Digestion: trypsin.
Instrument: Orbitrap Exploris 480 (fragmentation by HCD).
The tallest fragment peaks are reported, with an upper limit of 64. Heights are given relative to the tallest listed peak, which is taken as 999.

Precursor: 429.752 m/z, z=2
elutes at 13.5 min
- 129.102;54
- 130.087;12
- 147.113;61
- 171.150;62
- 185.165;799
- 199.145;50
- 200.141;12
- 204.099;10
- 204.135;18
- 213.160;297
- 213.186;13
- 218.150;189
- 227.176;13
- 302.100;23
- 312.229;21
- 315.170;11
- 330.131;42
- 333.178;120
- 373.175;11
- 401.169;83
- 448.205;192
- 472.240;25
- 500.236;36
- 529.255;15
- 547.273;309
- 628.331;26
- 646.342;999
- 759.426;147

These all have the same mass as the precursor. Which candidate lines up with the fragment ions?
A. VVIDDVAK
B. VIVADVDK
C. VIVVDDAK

VIVVDDAK, labeled C.

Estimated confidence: 99%
Peak annotations: y_1-H2O 129.102, y_1-NH3 130.087, y_1 147.113, internal VV-CO 171.150, a_2 185.165, internal VV 199.145, y_2-H2O 200.141, b_2 213.160, y_2 218.150, internal DDA 302.100, b_3 312.229, y_3-H2O 315.170, internal VDD 330.131, y_3 333.178, internal VDDA 401.169, y_4 448.205, y_5 547.273, y_6-H2O 628.331, y_6 646.342, y_7 759.426